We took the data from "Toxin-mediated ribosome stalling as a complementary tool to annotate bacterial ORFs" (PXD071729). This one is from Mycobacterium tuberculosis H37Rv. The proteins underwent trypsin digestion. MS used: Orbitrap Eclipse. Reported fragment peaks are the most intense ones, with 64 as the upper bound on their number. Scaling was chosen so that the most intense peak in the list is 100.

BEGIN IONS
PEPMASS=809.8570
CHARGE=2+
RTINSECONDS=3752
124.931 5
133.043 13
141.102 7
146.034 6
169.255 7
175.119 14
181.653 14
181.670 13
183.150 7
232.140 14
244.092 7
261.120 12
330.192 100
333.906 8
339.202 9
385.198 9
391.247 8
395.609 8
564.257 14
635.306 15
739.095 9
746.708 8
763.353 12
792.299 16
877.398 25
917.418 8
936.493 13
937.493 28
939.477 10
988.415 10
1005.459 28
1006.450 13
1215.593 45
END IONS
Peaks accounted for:
175.12 → y1+
232.14 → y2+
564.26 → y5+
763.35 → y7+
877.40 → y8+
1005.46 → y9+
1215.59 → y11+
244.09 → b3+
988.42 → y9-NH3+
339.20 → int(PLQ)
133.04 → imm C(cam)
Candidate: GGEC(cam)PLQNQAMSNGR
Estimated probability: 0.99
PTMs: carbamidomethylation on C4; Molecular formula: C62H103N23O24S2; Error: +0.4 ppm; Explained intensity: 37%; Cleavages seen: 8 of 14; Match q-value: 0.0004; Protein: NADH-quinone oxidoreductase subunit G (nuoG, P9WIV9); Protein positions: 121-135; Organism: Mycobacterium tuberculosis; Precursor neutral mass: 1617.699 Da